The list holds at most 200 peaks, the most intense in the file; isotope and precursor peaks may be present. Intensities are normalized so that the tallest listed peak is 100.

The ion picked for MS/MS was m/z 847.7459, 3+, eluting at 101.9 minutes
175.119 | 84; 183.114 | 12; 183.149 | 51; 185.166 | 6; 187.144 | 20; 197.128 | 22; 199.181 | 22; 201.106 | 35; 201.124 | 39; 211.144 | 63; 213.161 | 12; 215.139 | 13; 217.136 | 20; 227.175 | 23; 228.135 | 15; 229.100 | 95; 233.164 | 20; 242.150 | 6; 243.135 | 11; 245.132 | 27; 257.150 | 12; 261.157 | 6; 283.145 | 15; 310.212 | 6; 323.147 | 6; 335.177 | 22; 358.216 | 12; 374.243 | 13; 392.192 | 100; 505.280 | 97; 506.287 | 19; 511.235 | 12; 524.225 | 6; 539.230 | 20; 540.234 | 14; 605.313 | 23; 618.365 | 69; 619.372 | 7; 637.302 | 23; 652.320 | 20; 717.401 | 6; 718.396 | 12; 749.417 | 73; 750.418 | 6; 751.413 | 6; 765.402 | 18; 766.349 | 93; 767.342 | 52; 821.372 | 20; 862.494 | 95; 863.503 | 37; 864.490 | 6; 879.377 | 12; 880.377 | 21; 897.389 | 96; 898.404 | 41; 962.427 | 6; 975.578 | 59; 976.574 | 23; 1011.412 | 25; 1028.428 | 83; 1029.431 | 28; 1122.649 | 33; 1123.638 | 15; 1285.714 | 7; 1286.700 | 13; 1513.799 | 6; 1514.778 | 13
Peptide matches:
1. GHQNSLEMMPMYFILMILGGMK - 0.99
Formula: C113H181N27O29S5; Precursor mass error: +1.4 ppm; Matched intensity: 73%
Ions assigned:
183.11: SL-18 internal
199.18: IL-28 internal
201.11: MP-28 internal
201.12: SL internal
215.14: LE-28 internal
217.14: LM-28 internal
227.18: IL internal
228.14: LGG internal
229.10: MP internal
243.14: LE internal
245.13: LM internal
323.15: b3
335.18: y3
358.22: ILM internal
374.24: FIL internal
392.19: y4
505.28: y5
506.29: y5 isotope
524.23: b5
539.23: PMYF internal
540.23: PMYF internal isotope
618.37: y6
619.37: y6 isotope
637.30: b6
652.32: PMYFI internal
749.42: y7
750.42: y7 isotope
765.40: PMYFIL internal
766.35: b7
862.49: y8
863.50: y8 isotope
879.38: b8-18
880.38: b8-17
897.39: b8
962.43: b16(2+)
975.58: y9
976.57: y9 isotope
1011.41: b9-17
1028.43: b9
1029.43: b9 isotope
1122.65: y10
1285.71: y11
1513.80: y13

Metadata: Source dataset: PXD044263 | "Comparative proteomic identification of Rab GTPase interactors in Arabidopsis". Material from Arabidopsis thaliana was analysed. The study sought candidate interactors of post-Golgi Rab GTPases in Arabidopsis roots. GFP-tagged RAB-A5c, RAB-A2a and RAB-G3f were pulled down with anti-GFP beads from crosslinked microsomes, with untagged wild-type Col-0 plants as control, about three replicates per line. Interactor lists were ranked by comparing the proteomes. Sample details: strain: Col-0; material: roots; treatment: naphthyl acetic acid; dose: 5 µM; time: 3 days after treatment (17 days growth); medium: 0.3x Murashige and Skoog, 1% sucrose, liquid; extract: anti-GFP co-immunoprecipitation of crosslinked microsomes. Protease for the digest: trypsin. The instrument was Q Exactive.